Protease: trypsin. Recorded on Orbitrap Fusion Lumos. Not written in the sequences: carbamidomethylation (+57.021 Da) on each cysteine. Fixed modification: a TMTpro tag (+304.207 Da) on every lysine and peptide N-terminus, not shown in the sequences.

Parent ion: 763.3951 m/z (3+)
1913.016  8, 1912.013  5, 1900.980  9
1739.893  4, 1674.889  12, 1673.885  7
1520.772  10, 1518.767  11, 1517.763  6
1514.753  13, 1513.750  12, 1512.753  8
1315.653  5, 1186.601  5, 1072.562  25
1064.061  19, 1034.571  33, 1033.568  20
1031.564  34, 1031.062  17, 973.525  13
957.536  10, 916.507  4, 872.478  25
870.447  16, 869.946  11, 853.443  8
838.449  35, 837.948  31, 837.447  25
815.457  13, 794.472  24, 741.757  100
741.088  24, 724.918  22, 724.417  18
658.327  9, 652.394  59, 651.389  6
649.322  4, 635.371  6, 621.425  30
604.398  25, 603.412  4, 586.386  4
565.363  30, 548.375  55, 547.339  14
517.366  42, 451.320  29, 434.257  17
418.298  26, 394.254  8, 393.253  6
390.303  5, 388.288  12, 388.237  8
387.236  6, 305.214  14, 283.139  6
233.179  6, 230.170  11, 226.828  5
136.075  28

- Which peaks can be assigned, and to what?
  - 451.320: y1 +K
- 565.363: y2 +N
- 652.394: y3 +S
- 815.457: y4 +Y
- 872.478: y5 +G
- 973.525: y6 +T
- 418.298: b1 +L
- 517.366: b2 +V
- 604.398: b3 +S
- 794.472: b4 +W(kyn)
- 957.536: b5 +Y
- 1072.562: b6 +D
- 1186.601: b7 +N
- 1315.653: b8 +E
- 635.371: y3-NH3
- 586.386: b3-H2O
- 390.303: a1
- 136.075: Imm-Y
- 305.214: intact tag

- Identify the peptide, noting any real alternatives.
  LVSW(kyn)YDNETGYSNK
Conf.: 0.90

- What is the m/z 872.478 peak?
  That's y5 at m/z 872.478, in other words the last 5 residues (GYSNK), charge 1+.

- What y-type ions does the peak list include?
  y1, y2, y3, y4, y5 and y6.

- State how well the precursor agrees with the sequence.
  Calculated m/z 763.3945 implies an error of +0.7 ppm.

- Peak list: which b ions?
  b1, b2, b3, b4, b5, b6, b7 and b8.